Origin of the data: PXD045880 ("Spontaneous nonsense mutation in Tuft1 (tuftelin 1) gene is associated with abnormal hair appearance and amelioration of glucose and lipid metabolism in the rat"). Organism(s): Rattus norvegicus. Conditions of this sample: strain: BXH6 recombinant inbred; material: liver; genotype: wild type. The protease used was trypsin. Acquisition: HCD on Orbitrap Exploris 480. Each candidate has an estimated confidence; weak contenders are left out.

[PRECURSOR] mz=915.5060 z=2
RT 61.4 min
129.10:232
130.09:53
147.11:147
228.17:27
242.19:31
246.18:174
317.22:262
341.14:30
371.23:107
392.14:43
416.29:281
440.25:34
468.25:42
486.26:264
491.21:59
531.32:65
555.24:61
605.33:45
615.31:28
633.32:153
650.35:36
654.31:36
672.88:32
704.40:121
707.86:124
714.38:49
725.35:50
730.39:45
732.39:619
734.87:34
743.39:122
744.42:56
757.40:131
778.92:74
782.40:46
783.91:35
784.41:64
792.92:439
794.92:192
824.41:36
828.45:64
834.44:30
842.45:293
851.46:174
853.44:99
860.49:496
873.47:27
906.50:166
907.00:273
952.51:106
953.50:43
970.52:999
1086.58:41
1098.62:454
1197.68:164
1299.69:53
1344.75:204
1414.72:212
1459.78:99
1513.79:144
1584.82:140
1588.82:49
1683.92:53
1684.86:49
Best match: KLEDFVKPENVDVAVK (confidence 0.99)
Mods: none
Calculated mass: 1828.9935 Da
Intensity explained: 92%
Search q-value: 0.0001
Protein's organism: Rattus norvegicus
Order taken from the database: N10-V11
What each peak is: 129.10: y1-18, 130.09: y1-17, 147.11: y1, 228.17: y2-18, 242.19: b2, 246.18: y2, 317.22: y3, 341.14: int. PEN, 371.23: b3, 392.14: int. EDF, 416.29: y4, 468.25: b4-18, 486.26: b4, 491.21: int. EDFV, 531.32: y5, 555.24: int. PENVD, 605.33: a5, 615.31: b5-18, 633.32: b5, 650.35: b11^2, 654.31: int. PENVDV, 672.88: y12^2, 704.40: a6, 707.86: b12^2, 714.38: b6-18, 730.39: y13^2, 732.39: b6, 744.42: y7, 757.40: b13^2, 783.91: b14-18^2, 784.41: b14-17^2, 792.92: b14^2, 794.92: y14^2, 842.45: b15^2, 851.46: y15^2, 860.49: b7, 873.47: y8, 906.50: parent-18^2, 907.00: parent-18^2 M+1, 952.51: y9-18, 970.52: y9, 1086.58: b9, 1098.62: y10, 1197.68: y11, 1299.69: b11, 1344.75: y12, 1414.72: b12, 1459.78: y13, 1513.79: b13, 1584.82: b14, 1588.82: y14